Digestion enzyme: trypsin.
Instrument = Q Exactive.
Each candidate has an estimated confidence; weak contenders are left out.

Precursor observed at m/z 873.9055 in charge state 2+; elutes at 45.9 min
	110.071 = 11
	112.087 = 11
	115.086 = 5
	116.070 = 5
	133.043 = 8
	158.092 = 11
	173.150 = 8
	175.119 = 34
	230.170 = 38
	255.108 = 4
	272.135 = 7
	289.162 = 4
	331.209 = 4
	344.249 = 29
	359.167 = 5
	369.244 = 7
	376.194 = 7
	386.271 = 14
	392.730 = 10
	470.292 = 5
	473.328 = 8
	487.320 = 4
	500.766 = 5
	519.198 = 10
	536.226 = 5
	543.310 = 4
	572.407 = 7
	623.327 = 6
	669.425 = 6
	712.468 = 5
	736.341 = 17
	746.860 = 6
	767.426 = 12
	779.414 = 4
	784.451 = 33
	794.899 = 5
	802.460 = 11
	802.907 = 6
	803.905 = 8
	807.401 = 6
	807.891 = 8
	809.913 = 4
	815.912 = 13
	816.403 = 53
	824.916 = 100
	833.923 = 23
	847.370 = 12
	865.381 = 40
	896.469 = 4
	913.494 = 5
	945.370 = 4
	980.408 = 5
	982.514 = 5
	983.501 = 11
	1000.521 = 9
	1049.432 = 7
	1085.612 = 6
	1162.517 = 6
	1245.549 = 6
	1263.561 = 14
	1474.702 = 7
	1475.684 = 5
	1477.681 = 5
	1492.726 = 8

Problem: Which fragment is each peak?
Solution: 175.12 (y1 +R) | 289.16 (y2 +N) | 376.19 (y3 +S) | 536.23 (y4 +C(cam)) | 736.34 (y6 +SI) | 865.38 (y7 +E) | 980.41 (y8 +D) | 386.27 (b1 +(tmt)-R) | 487.32 (b2 +T) | 158.09 (y1-NH3) | 272.14 (y2-NH3) | 359.17 (y3-NH3) | 519.20 (y4-NH3) | 847.37 (y7-H2O) | 1049.43 (y9-H3PO4) | 1162.52 (y10-H3PO4) | 1263.56 (y11-H3PO4) | 470.29 (b2-NH3) | 669.43 (b4-H3PO4) | 784.45 (b5-H3PO4) | 913.49 (b6-H3PO4) | 1000.52 (b7-H3PO4) | 500.77 (b7-H3PO4++) | 572.41 (a3) | 824.92 (prec-H3PO4++) | 112.09 (immonium R-NH3) | 133.04 (immonium C(cam)) | 230.17 (intact tag)

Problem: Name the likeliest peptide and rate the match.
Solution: (tmt)-RTLS(ph)DESIC(cam)SNR (99%)

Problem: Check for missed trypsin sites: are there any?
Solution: Yes: after R1 (1 in all).

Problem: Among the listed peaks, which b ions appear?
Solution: b1 and b2.